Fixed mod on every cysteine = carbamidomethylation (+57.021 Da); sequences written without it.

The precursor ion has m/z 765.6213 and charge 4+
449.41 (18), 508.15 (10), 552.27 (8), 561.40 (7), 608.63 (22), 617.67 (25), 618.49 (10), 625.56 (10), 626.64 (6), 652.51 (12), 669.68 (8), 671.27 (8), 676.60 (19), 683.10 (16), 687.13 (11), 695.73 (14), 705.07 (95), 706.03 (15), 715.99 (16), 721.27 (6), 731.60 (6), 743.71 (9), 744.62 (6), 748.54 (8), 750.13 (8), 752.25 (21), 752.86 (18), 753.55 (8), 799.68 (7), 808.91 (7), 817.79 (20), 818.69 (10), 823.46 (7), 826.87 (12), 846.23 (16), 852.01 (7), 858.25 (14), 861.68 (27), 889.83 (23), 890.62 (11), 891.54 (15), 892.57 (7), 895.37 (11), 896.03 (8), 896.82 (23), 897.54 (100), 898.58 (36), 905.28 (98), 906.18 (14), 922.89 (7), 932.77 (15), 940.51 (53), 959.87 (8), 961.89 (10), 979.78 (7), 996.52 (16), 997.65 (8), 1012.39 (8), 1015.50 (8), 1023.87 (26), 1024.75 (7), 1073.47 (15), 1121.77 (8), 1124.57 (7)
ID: QLMDEYEKTLSSIIGVQQVPEEETHR, high
Error: -11.6 ppm
Intensity explained: 51%
Backbone bonds with an ion: 11 of 25
Measured neutral mass: 3058.456 Da
Stretches of unproven order: Q1-L2, M3-K8, S12-I14, V16-Q17, P20-E21, E22-R26
Identified fragments: 449.41 is y7++, 671.27 is y5, 676.60 is y11++, 705.07 is y12++, 826.87 is b14++, 846.23 is b15-H2O++, 861.68 is y15++, 891.54 is b7-H2O, 892.57 is b7-H2O isotope, 897.54 is y7, 898.58 is y7 isotope, 905.28 is y16++, 940.51 is y24+++, 961.89 is y17++, 996.52 is y8, 997.65 is y8 isotope, 1012.39 is y18++, 1124.57 is y9

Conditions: The sample is from Bacillus subtilis subsp. subtilis str. 168. Recorded for this sample: strain: 168 trp+; material: cells (intracellular proteins); extract: Arg-C digest; method: LTQ Orbitrap Elite, CID. Ions fragmented via CID. Fragment tolerance: 0.5 m/z.